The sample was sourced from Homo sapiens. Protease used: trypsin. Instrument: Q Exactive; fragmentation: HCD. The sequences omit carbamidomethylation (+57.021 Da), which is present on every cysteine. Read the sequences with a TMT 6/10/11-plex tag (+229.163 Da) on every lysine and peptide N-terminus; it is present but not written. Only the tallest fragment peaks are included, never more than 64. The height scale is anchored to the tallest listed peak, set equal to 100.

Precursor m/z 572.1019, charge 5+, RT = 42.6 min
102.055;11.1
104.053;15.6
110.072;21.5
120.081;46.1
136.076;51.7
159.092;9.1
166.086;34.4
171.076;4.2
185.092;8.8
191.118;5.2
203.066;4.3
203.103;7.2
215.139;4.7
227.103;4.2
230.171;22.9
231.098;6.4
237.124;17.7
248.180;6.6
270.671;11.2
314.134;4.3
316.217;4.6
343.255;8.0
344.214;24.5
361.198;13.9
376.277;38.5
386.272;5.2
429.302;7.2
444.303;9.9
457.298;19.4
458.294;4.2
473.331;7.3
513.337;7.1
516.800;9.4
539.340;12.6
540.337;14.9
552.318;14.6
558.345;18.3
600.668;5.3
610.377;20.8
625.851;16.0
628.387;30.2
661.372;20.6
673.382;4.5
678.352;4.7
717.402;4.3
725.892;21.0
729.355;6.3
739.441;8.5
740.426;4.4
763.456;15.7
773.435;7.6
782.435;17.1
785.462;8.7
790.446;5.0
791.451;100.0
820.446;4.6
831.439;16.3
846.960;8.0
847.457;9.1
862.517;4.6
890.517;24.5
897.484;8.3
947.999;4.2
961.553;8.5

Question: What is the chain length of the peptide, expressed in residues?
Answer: Peptide length = 21 residues.

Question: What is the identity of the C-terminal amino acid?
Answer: Lysine, K.

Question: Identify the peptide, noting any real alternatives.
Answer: NLTASDMTTELEAFAHRPEHK
Est. probability: 99%
Also possible: none

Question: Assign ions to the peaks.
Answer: 102.055: immonium E; 104.053: immonium M; 110.072: immonium H; 120.081: immonium F; 185.092: internal TT-H2O; 203.066: internal SD; 203.103: internal TT; 215.139: internal LT; 227.103: internal PE; 230.171: tag ion; 231.098: internal TE; 316.217: a1; 344.214: b1; 376.277: y1; 429.302: a2; 457.298: b2; 513.337: y2; 516.800: y6 2+; 540.337: b3-H2O; 552.318: y7 2+; 558.345: b3; 625.851: y8 2+; 661.372: y9 2+; 725.892: y10 2+; 773.435: y11-H2O 2+; 782.435: y11 2+; 831.439: b6; 846.960: y12 2+; 847.457: y12 2+ 13C; 897.484: y13 2+; 947.999: y14 2+

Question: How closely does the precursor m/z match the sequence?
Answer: Calculation gives m/z 572.1001, hence an error of +3.1 ppm.

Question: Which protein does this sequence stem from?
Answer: Caspase-1 (CASP1, P29466), residues 205 to 225.

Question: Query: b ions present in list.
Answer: b1, b2, b3 and b6.